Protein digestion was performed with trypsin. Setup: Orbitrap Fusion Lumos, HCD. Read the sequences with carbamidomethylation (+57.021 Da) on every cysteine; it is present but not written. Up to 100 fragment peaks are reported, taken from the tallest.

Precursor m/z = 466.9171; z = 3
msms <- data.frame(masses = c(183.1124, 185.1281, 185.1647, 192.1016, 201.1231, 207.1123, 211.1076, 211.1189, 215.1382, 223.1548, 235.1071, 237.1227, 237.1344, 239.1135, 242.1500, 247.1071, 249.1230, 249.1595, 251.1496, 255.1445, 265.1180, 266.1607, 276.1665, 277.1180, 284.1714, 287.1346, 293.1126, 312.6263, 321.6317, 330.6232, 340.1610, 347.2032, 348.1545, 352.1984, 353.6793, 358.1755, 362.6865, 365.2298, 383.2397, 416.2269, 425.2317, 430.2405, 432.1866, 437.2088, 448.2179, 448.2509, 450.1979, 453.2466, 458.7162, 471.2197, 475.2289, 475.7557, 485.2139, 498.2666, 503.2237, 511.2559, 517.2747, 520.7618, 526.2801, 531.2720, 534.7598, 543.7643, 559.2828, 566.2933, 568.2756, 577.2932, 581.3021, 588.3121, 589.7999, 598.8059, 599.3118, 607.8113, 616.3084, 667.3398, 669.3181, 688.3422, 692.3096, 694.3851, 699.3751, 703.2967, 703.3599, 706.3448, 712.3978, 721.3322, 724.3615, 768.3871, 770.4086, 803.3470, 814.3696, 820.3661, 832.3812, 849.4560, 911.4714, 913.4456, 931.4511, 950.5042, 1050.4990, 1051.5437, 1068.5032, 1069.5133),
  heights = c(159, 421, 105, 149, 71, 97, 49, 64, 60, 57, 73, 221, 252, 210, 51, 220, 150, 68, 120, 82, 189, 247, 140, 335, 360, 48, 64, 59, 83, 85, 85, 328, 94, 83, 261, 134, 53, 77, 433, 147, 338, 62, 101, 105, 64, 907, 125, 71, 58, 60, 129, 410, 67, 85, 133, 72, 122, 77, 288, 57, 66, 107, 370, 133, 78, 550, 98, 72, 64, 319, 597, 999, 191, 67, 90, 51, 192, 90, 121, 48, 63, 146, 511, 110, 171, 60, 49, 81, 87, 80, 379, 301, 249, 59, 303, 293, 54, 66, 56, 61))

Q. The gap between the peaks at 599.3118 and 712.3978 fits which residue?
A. Delta = 113.0860; match: leucine or isoleucine (L/I) (residue mass 113.0841).

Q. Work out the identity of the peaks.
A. y2 +HK = 284.1714, y3 +V = 383.2397, y4 +D = 498.2666, y5 +T = 599.3118, y6 +L = 712.3978, y7 +H = 849.4560, y7^2 = 425.2317, y8 +T = 950.5042, y8^2 = 475.7557, y9 +T = 1051.5437, y9^2 = 526.2801, y10^2 +Y = 607.8113, b2 +AI = 185.1281, y2-H2O = 266.1607, y3-H2O = 365.2298, y5-H2O = 581.3021, y6-H2O = 694.3851, y7-H2O^2 = 416.2269, y9-H2O^2 = 517.2747, y10-H2O^2 = 598.8059, internal-TTH = 340.1610, internal-THL = 352.1984, internal-TTHL = 453.2466, internal-YTTH = 503.2237

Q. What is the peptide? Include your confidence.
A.
* AIYTTHLTDVHK, probability 0.99

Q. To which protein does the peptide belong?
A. GB1/RHD3-type G domain-containing protein (SEY1, G0RYQ1, Chaetomium thermophilum), residues 404 to 415.

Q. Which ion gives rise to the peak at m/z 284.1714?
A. m/z 284.1714 is due to y2, that is, the last 2 residues (HK), charge 1+.

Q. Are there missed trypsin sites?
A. Count: 0.

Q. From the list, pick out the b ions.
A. b2.